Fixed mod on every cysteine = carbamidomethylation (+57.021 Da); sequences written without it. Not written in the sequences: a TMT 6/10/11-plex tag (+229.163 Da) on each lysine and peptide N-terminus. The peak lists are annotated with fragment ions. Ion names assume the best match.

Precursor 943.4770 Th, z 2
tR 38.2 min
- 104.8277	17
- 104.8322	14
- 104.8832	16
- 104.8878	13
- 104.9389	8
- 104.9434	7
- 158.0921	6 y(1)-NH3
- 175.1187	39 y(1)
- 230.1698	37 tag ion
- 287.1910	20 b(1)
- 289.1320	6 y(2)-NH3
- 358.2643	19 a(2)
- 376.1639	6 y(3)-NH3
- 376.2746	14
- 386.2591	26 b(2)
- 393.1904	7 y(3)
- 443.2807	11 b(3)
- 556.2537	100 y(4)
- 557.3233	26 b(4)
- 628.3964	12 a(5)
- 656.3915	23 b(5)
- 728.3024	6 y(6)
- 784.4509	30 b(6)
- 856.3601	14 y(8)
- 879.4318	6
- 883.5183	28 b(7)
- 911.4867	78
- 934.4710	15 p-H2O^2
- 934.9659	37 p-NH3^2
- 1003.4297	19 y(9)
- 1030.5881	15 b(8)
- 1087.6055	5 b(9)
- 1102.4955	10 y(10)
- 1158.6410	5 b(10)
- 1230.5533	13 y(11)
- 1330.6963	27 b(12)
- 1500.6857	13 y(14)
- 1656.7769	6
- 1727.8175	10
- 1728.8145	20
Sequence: GVGNVQVFGAGDYSMR
Certainty: very high
Runners-up: n/a
Modified residues: only the fixed ones
Chemical formula: C79[13C]4H129N22[15N]O25S
Theoretical neutral mass: 1884.9355 Da
Matched intensity: 73%
Cleavages seen: 13 of 15
Precursor neutral mass: 1884.939 Da

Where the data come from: The sample originates from Oceanidesulfovibrio marinus. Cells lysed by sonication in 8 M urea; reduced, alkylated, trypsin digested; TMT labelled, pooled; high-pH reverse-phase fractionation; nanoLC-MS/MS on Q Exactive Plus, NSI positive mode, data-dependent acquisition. Experimental condition: run type: fraction series; strain: CS1; material: cells. Protein digestion was performed with trypsin. Acquisition details: instrument Q Exactive Plus, fragmentation HCD.